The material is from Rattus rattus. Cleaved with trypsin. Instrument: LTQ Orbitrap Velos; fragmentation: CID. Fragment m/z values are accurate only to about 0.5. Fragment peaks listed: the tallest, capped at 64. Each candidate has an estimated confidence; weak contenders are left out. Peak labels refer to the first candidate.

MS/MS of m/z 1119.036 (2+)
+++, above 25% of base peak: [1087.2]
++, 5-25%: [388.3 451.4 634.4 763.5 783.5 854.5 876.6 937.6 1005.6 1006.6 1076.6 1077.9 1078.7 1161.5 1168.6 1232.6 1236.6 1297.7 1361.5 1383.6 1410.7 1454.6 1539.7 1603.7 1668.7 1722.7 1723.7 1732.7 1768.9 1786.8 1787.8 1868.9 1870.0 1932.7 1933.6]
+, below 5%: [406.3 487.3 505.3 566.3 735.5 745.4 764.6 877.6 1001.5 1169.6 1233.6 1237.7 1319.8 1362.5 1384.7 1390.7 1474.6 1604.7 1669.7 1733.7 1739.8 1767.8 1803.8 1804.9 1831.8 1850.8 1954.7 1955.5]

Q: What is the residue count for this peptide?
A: 14 residues long.

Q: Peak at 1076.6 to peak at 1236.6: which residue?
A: The spacing comes out at 160.0. That corresponds to cysteine (C) with carbamidomethylation, residue mass 160.0.

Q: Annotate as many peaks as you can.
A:
406.3,b1
451.4,y1
487.3,b2-H2O
505.3,b2
566.3,y2
634.4,b3
735.5,a4
745.4,b4-H2O
763.5,b4
764.6,b4 isotope
783.5,y4
854.5,y5
876.6,b5
877.6,b5 isotope
1001.5,y6
1005.6,b6
1006.6,b6 isotope
1076.6,b7
1161.5,y7
1232.6,y8
1233.6,y8 isotope
1236.6,b8
1237.7,b8 isotope
1361.5,y9
1362.5,y9 isotope
1383.6,b9
1384.7,b9 isotope
1454.6,b10
1474.6,y10
1603.7,y11
1604.7,y11 isotope
1732.7,y12
1733.7,y12 isotope
1768.9,b13-H2O
1786.8,b13
1787.8,b13 isotope
1831.8,y13

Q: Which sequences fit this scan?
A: (+304.21)-TVEEIEAC(+57.02)M(+15.99)AGC(+57.02)DK(+304.21)
Conf.: 99%

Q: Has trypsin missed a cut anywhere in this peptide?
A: The peptide contains none.

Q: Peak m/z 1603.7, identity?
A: That peak, m/z 1603.7, is y11: the last 11 residues (EIEACMAGCDK), charge 1+.